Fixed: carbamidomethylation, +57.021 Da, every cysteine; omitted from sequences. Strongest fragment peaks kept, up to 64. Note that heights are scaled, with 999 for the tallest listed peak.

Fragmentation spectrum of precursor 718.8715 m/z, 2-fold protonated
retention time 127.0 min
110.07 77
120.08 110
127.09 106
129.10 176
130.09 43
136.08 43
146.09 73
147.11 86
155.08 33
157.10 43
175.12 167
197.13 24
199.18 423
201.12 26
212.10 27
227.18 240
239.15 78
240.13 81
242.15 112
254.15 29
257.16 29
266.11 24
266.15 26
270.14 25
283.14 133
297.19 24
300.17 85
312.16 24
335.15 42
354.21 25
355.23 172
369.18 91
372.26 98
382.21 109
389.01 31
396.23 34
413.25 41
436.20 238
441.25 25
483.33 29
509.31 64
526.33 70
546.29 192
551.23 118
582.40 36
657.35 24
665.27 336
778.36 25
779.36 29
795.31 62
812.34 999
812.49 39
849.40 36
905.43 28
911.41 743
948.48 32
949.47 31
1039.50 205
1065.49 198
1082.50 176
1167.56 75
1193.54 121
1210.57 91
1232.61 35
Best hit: LLQK[Carbamyl]VFNDTCR (probable)
Precursor error: +3.0 ppm
Intensity explained: 65%
Taxon: Homo sapiens
Precursor neutral mass: 1435.728 Da
Peak assignments: 120.08 -> immonium F; 175.12 -> y1; 199.18 -> a2; 227.18 -> b2; 242.15 -> internal LQ; 300.17 -> internal QK[Carbamyl]; 335.15 -> y2; 355.23 -> b3; 413.25 -> internal LQK[Carbamyl]; 436.20 -> y3; 509.31 -> b4-NH3; 526.33 -> b4; 551.23 -> y4; 665.27 -> y5; 795.31 -> y6-NH3; 812.34 -> y6; 911.41 -> y7; 1065.49 -> y8-NH3; 1082.50 -> y8; 1193.54 -> y9-NH3; 1210.57 -> y9

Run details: The origin of the sample is Homo sapiens. Conditions of this sample: strain: HEK293T; material: cells; method: Q Exactive, data-dependent MS/MS. Proteins were cut into peptides with trypsin. The experiment used HCD for fragmentation.